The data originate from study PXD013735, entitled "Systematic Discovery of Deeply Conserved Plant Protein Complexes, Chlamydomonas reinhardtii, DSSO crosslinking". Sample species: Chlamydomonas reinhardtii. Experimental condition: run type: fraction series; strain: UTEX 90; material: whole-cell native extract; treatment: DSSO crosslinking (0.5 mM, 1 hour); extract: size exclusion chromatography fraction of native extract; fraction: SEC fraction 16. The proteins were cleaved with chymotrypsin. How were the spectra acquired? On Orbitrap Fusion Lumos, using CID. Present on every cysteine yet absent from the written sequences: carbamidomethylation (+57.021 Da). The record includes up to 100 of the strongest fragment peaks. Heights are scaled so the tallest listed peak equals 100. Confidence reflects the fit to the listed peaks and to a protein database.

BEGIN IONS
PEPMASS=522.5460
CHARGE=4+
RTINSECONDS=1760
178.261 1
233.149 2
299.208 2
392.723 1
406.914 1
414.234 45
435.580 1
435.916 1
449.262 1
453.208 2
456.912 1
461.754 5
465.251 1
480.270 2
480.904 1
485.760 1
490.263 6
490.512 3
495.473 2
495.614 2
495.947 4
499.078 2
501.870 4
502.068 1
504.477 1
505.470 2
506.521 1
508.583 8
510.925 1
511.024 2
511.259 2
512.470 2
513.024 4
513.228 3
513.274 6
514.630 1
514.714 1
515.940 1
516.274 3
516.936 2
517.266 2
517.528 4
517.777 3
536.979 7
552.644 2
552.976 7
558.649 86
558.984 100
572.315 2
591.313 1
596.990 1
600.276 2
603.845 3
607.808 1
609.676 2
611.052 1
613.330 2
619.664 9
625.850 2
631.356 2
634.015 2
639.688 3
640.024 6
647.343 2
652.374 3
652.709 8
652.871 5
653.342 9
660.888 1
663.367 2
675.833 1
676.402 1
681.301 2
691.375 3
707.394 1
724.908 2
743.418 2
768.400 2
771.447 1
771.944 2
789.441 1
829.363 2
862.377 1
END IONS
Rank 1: VAKDPSGKPINVLEQHIKN
Estimated confidence: high
PTMs: none; Chemical formula: C92H155N27O28; Monoisotopic mass: 2086.1535 Da; Mass error: +0.7 ppm; Share of listed intensity explained: 62%; Organism: Chlamydomonas reinhardtii; Cleavage: one end was not made by the enzyme; Order not shown by the fragments: P5-K8, P9-V12, Q15-I17
Peak identities:
m/z 768.400: y6
m/z 652.871: y11²⁺
m/z 435.580: y11³⁺
m/z 558.649: y15³⁺
m/z 596.990: y16³⁺
m/z 639.688: y17³⁺
m/z 663.367: y18³⁺
m/z 299.208: b3
m/z 414.234: b4
m/z 603.845: b12²⁺
m/z 724.908: b14²⁺
m/z 609.676: b17³⁺
m/z 652.374: b18³⁺
m/z 435.916: y11³⁺ iso1
m/z 558.984: y15³⁺ iso1
m/z 640.024: y17³⁺ iso1
m/z 652.709: b18³⁺ iso1